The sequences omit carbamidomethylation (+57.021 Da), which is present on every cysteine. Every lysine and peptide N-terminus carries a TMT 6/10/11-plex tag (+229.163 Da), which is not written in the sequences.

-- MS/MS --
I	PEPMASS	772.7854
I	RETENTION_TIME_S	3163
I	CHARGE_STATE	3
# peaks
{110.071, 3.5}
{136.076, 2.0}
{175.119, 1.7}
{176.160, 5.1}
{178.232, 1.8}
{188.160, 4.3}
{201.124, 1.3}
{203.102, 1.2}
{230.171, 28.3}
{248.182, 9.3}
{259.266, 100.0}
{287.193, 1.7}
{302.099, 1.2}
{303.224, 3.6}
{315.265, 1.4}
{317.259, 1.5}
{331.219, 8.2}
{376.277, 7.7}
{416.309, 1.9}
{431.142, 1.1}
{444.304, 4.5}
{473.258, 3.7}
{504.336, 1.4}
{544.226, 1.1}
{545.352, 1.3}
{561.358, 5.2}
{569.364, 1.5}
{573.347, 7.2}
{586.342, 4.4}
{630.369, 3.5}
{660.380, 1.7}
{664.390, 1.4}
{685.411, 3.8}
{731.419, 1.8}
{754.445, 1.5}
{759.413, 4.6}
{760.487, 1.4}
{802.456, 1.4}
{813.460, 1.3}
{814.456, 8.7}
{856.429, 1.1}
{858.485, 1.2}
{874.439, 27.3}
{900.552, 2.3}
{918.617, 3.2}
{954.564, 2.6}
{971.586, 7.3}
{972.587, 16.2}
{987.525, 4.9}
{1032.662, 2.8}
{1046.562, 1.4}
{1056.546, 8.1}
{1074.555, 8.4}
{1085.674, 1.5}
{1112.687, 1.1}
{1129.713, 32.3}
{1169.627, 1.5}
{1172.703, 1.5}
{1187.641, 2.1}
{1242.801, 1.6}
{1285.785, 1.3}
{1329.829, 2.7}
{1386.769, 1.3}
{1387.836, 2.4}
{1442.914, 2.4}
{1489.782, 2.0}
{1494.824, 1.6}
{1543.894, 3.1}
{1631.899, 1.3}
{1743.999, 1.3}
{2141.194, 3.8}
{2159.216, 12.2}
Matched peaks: 230.17 = whole tag | 302.10 = int(GED) | 303.22 = a1 | 331.22 = b1 | 376.28 = y1 | 416.31 = a2 | 431.14 = int(EGED) | 444.30 = b2 | 504.34 = y2 | 545.35 = a3 | 561.36 = y3 | 569.36 = int(PNK) | 573.35 = b3 | 630.37 = b4 | 731.42 = a5 | 754.45 = int(PNKGQ) | 759.41 = b5 | 856.43 = b6-H2O | 874.44 = b6 | 918.62 = y4 | 987.53 = b7 | 1032.66 = y5 | 1046.56 = a8 | 1056.55 = b8-H2O | 1074.56 = b8 | 1112.69 = y6-NH3 | 1129.71 = y6 | 1169.63 = b9-H2O | 1187.64 = b9 | 1242.80 = y7 | 1329.83 = y8 | 1442.91 = y9 | 1744.00 = y12
Plausible peptides:
  TIEGEDISIPNKGQK - 0.99
Mods: only the fixed ones
Elemental formula: C93[13C]12H177N22[15N]3O32
Protein match: Sporulation thiol-disulfide oxidoreductase A (stoA, O31687)
Organism: Bacillus subtilis
Stretches of unproven order: none

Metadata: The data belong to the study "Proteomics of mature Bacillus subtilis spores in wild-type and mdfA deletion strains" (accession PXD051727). The specimen is from Bacillus subtilis PY79. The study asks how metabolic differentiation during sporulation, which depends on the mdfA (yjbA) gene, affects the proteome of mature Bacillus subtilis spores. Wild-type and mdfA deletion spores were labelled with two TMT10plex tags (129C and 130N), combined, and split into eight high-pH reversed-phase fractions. Recorded for this sample: strain: PY79; material: mature spores; extract: high pH reversed-phase peptide fraction; fraction: 4. Proteins were subjected to digestion with trypsin. Acquired on Orbitrap Fusion.